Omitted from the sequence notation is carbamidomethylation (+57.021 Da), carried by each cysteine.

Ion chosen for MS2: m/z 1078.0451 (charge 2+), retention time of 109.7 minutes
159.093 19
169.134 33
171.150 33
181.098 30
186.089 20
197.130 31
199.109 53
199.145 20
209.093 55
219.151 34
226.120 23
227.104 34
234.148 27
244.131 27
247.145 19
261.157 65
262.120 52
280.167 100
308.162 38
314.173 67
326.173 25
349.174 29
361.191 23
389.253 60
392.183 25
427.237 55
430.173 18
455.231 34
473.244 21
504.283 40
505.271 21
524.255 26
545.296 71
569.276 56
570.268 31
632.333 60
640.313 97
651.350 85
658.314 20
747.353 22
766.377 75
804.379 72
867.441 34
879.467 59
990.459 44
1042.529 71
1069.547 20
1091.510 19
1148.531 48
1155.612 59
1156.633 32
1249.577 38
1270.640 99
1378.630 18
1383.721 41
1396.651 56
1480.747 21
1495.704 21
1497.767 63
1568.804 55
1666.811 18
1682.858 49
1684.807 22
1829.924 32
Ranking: {"EPVFNANIDLYLDFDKNK": "near certain, 99%"}
Formula: C99H147N23O31
Monoisotopic mass: 2154.0633 Da
Precursor mass error: +5.7 ppm
Share of listed intensity explained: 60%
Backbone bonds with an ion: 15 of 17
Neutral mass: 2154.076 Da
Fragment annotation: int PV-CO 169.134; int NA 186.089; int PV 197.130; a2 199.109; b2-H2O 209.093; int VF-CO 219.151; b2 227.104; y2-NH3 244.131; int VF 247.145; y2 261.157; int FN 262.120; b3-H2O 308.162; b3 326.173; int VFN 361.191; y3 389.253; int DLY 392.183; b4-H2O 455.231; b4 473.244; y4 504.283; int IDLY 505.271; b5-H2O 569.276; b6-H2O 640.313; y5 651.350; y6 766.377; b8-H2O 867.441; y7 879.467; y8 1042.529; y9 1155.612; y10 1270.640; y11 1383.721; y12-NH3 1480.747; y12 1497.767; y13 1568.804; y14 1682.858; y15 1829.924

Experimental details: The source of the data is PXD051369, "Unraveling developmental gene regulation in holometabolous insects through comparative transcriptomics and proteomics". The sample was prepared from Bombyx mori. Conditions of this sample: material: whole animal; time: egg, freshly laid (white); stage: egg. The digest was prepared with trypsin. Acquisition: HCD on Orbitrap Exploris 480.